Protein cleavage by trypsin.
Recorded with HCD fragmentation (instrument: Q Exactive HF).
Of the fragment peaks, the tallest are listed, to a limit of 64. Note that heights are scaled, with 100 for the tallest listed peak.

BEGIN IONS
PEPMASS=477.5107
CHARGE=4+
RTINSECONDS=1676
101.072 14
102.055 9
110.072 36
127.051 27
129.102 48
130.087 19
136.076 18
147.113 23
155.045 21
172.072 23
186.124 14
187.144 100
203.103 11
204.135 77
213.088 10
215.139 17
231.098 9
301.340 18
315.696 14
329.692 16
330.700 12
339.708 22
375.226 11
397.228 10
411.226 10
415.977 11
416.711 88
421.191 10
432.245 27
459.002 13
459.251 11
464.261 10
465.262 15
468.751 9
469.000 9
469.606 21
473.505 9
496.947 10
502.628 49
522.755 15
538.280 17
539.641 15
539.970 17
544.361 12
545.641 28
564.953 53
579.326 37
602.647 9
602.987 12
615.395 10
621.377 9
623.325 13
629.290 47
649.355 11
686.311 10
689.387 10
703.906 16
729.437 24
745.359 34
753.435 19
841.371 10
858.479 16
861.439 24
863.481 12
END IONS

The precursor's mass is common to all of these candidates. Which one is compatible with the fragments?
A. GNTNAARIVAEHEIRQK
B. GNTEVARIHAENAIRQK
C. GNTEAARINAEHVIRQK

Option B. Matched b and y ion counts: 5 for A, 13 for B and 7 for C.

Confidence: very strong, 99%
Peak annotations:
  101.072 imm(Q)
  102.055 imm(E)
  110.072 imm(H)
  129.102 y1-H2O
  130.087 y1-NH3
  147.113 y1
  155.045 b2-NH3
  172.072 b2
  465.262 y8++
  469.606 y12+++
  502.628 y13+++
  544.361 y4
  545.641 y14+++
  579.326 y15+++
  615.395 y5
  703.906 y12++
  729.437 y6
  753.435 y13++
  858.479 y7